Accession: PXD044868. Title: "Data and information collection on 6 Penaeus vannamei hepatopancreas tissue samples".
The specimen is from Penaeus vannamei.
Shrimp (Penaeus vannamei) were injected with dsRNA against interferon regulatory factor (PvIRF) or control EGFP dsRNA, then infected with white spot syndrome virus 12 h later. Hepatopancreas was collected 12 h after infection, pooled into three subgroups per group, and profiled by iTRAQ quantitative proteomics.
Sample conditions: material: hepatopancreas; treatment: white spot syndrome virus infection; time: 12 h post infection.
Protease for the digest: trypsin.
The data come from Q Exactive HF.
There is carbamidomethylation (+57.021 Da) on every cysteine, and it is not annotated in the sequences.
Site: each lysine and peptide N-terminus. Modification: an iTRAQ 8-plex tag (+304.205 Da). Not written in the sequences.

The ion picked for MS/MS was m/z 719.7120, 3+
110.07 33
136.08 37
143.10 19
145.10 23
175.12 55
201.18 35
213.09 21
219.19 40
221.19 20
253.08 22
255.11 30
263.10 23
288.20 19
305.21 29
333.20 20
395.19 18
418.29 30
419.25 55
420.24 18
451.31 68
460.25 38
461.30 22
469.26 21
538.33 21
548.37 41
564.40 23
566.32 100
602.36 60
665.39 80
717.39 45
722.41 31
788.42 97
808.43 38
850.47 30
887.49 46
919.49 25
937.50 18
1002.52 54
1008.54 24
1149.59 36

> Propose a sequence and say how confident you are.
NFVGQSAFDVADNSLLR
Assignment confidence: very high
Close rivals: none found

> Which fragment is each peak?
  175.12 y1
  263.10 int. FD
  288.20 y2
  419.25 b1
  538.33 a2
  566.32 b2
  602.36 y5
  665.39 b3
  717.39 y6
  722.41 b4
  788.42 y7
  850.47 b5
  887.49 y8
  919.49 b6-H2O
  937.50 b6
  1002.52 y9
  1008.54 b7
  1149.59 y10